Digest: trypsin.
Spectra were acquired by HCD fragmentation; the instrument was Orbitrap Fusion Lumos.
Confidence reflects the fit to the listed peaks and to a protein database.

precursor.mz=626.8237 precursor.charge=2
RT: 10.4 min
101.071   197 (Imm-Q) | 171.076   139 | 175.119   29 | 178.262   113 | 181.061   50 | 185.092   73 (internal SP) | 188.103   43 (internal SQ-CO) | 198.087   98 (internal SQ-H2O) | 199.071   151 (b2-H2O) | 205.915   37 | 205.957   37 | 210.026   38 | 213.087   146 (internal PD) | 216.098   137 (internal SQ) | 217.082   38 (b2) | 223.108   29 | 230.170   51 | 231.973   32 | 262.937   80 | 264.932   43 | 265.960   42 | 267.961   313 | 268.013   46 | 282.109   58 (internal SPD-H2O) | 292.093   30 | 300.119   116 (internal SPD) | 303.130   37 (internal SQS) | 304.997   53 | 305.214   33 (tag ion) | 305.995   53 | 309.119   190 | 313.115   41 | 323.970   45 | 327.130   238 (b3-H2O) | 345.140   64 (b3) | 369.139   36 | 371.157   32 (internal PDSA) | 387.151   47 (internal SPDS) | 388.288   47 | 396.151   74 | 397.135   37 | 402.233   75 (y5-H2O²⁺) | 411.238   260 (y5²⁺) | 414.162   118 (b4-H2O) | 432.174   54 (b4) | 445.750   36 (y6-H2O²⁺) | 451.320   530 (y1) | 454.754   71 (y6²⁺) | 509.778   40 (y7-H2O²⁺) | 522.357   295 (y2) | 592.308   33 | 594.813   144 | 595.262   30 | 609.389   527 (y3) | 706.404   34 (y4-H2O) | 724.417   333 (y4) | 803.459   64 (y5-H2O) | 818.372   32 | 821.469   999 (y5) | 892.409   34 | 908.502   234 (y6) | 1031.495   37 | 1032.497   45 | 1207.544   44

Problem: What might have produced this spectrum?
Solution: ESQSPDSAK(tmtpro) 99%